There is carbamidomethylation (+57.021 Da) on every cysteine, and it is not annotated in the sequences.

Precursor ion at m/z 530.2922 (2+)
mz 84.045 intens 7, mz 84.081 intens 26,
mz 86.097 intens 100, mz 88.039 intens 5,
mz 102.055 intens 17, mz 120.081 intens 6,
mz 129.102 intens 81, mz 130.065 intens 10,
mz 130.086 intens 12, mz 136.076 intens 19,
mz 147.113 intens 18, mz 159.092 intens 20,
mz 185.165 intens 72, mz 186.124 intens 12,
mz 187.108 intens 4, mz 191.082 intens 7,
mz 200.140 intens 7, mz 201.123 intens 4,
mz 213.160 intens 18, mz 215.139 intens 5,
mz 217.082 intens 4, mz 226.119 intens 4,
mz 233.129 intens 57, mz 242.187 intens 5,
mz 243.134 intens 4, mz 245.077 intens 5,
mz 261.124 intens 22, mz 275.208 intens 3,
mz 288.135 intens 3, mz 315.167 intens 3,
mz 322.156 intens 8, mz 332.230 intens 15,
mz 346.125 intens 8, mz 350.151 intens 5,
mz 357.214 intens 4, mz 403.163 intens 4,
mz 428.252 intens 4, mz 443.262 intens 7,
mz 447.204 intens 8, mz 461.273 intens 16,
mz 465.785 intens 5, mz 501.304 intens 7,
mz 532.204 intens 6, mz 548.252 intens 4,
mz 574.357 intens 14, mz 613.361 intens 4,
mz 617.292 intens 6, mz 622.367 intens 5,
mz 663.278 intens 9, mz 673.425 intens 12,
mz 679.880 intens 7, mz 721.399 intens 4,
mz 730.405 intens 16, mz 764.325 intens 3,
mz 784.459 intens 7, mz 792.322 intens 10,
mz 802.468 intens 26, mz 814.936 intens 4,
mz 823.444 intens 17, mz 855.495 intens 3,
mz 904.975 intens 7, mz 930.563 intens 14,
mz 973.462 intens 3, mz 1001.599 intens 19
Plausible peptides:
  (ac)-QSDLLEKGK - 90%
PTMs: acetylation on the N-terminus | Error: +8.5 ppm | Matched intensity: 44%
Assigned peaks: 86.097 -> immonium L/I | 129.102 -> y1-18 | 84.081 -> immonium K-17 | 802.468 -> y7 | 147.113 -> y1 | 102.055 -> immonium E | 461.273 -> y4 | 332.230 -> y3 | 574.357 -> y5 | 186.124 -> y2-18 | 130.086 -> y1-17 | 84.045 -> immonium E-18 | 784.459 -> y7-18 | 443.262 -> y4-18 | 88.039 -> immonium D | 428.252 -> internal LEKG | 187.108 -> y2-17 | 315.167 -> internal EKG

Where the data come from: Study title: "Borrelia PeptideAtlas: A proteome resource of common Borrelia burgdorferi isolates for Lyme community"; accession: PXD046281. The sample originates from Borreliella burgdorferi. Sample details: run type: fraction series; strain: B31-5A4; extract: total proteome, high pH reversed-phase fractionation; fraction: fraction 9.